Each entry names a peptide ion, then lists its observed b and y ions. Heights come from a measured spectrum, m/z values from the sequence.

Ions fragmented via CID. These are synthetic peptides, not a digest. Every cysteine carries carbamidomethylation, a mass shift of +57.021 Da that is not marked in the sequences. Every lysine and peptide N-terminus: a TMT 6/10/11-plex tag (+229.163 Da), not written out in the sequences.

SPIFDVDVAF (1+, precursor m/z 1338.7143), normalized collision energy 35
527.339	6	b3
674.407	7	b4
789.434	53	b5
888.503	20	b6
1003.530	100	b7
1022.519	4	y9
1102.598	78	b8
1173.635	82	b9

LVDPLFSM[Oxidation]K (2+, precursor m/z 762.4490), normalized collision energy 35
343.254	8	b1
376.276	2	y1
442.323	8	b2
523.311	4	y2
557.350	100	b3
610.343	3	y3
767.486	1	b5
914.555	4	b6
967.548	62	y6
1001.587	1	b7
1082.575	7	y7
1181.644	5	y8

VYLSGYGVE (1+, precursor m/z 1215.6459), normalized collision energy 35
492.302	17	b2
605.386	26	b3
611.267	1	y6
692.418	23	b4
749.440	24	b5
887.415	17	y8
912.503	53	b6
969.524	61	b7
1068.593	100	b8

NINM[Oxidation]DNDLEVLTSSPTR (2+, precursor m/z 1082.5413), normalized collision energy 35
344.213	8	b1
373.219	4	y3
430.745	12	y8(2+)
457.297	19	b2
460.251	8	y4
547.283	10	y5
551.809	2	y10(2+)
571.340	17	b3
648.331	17	y6
718.376	4	b4
723.857	4	y13(2+)
761.415	19	y7
797.375	4	y14(2+)
833.402	37	b5
860.484	42	y8
910.938	6	y16(2+)
947.445	6	b6
989.526	15	y9
1062.472	46	b7
1102.610	83	y10
1175.556	8	b8
1217.637	8	y11
1304.599	17	b9
1331.680	100	y12
1403.667	17	b10
1446.707	13	y13
1516.751	13	b11
1593.742	15	y14
1617.799	4	b12
1707.785	10	y15
1791.863	2	b14
1820.870	6	y16
1989.964	2	b16

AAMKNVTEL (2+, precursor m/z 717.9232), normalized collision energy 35
301.207	6	b1
372.244	5	b2
430.775	7	b4(2+)
487.797	29	b5(2+)
503.285	4	b3
537.331	40	b6(2+)
587.855	32	b7(2+)
652.376	100	b8(2+)
860.543	2	b4
932.561	6	y6
974.586	2	b5
1063.602	6	y7
1073.654	3	b6
1134.639	9	y8

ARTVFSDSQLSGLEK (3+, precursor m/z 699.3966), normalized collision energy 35
229.158	1	b2(2+)
329.216	1	b4(2+)
376.276	26	y1
381.732	1	y5(2+)
503.780	100	b7(2+)
505.318	48	y2
545.819	1	y8(2+)
547.296	6	b8(2+)
558.356	1	b3
603.332	2	y9(2+)
611.325	42	b9(2+)
618.402	13	y3
646.848	4	y10(2+)
657.424	5	b4
667.867	71	b10(2+)
675.424	42	y4
711.383	20	b11(2+)
739.894	25	b12(2+)
762.456	49	y5
769.917	1	y12(2+)
796.436	38	b13(2+)
804.493	3	b5
860.957	27	b14(2+)
875.540	13	y6
1003.599	1	y7
1006.552	4	b7
1090.631	21	y8
1093.584	2	b8
1221.642	6	b9
1334.727	2	b10
1478.780	1	b12

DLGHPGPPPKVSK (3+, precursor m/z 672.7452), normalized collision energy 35
326.684	5	b4(2+)
345.197	8	b1
376.276	8	y1
403.722	6	b6(2+)
452.248	2	b7(2+)
458.281	6	b2
463.308	7	y2
500.774	1	b8(2+)
508.847	9	y5(2+)
515.303	18	b3
549.301	2	b9(2+)
557.373	29	y6(2+)
562.376	6	y3
605.900	94	y7(2+)
634.411	27	y8(2+)
652.362	92	b4
682.937	100	y9(2+)
727.930	2	b10(2+)
749.414	3	b5
751.466	2	y10(2+)
777.464	6	b11(2+)
779.977	5	y11(2+)
806.436	12	b6
820.980	5	b12(2+)
836.519	13	y12(2+)
903.489	3	b7
919.634	2	y4
1016.687	15	y5
1113.740	8	y6
1210.792	4	y7
1364.867	2	y9

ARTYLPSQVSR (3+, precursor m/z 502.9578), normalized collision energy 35
175.119	32	y1
181.113	2	y3(2+)
229.158	11	b2(2+)
245.143	8	y4(2+)
262.151	5	y2
279.682	8	b3(2+)
288.659	8	y5(2+)
301.207	6	b1
337.185	27	y6(2+)
361.219	25	y3
393.727	5	y7(2+)
417.755	38	b5(2+)
457.308	13	b2
466.282	24	b6(2+)
489.278	71	y4
509.798	5	b7(2+)
525.783	2	y9(2+)
558.356	13	b3
573.827	83	b8(2+)
576.310	30	y5
603.833	17	y10(2+)
623.361	67	b9(2+)
666.877	100	b10(2+)
673.363	95	y6
721.419	5	b4
786.447	6	y7
834.503	11	b5
949.510	5	y8
1018.588	2	b7
1050.558	3	y9
1146.647	2	b8

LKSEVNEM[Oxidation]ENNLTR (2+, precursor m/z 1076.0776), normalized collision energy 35
617.337	100	y5
916.587	100	b4
1015.655	100	b5
1022.457	100	y8
1258.741	100	b7

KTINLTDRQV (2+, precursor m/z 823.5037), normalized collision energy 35
402.246	52	y3
514.847	5	b5(2+)
517.273	3	y4
530.293	5	y9(2+)
565.371	12	b6(2+)
587.428	25	b1
618.321	11	y5
622.884	53	b7(2+)
688.476	16	b2
700.935	83	b8(2+)
731.405	11	y6
764.964	81	b9(2+)
801.560	95	b3
845.448	20	y7
915.603	17	b4
958.532	9	y8
1028.687	11	b5
1059.579	28	y9
1129.734	6	b6
1244.761	100	b7

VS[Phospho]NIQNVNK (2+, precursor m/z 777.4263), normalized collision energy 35
329.239	35	b1
376.276	33	y1
416.248	4	y5(2+)
472.790	3	y6(2+)
490.319	62	y2
496.237	13	b2
589.387	30	y3
610.280	9	b3
613.311	1	y8(2+)
703.430	54	y4
723.364	45	b4
831.489	76	y5
851.423	30	b5
944.573	35	y6
965.465	17	b6
1058.616	100	y7
1064.534	29	b7
1178.577	20	b8
1225.614	14	y8

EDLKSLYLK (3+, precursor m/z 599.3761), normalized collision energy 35
359.213	6	b1
376.276	16	y1
472.794	14	b4(2+)
474.240	49	b2
489.360	16	y2
516.310	16	b5(2+)
572.853	22	b6(2+)
587.324	5	b3
605.402	4	y6(2+)
652.423	25	y3
654.384	30	b7(2+)
661.944	100	y7(2+)
710.926	19	b8(2+)
719.458	21	y8(2+)
765.507	6	y4
852.539	10	y5

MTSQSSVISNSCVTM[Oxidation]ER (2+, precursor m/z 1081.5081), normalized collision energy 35
462.258	7	b2
549.290	7	b3
677.349	13	b4
764.381	13	b5
851.413	20	b6
898.376	7	y7
901.406	7	y16(2+)
950.481	40	b7
1012.419	13	y8
1063.566	100	b8
1099.451	20	y9
1150.598	13	b9
1212.535	20	y10
1398.635	7	y12
1485.667	13	y13
1610.772	7	b13
1987.897	7	b16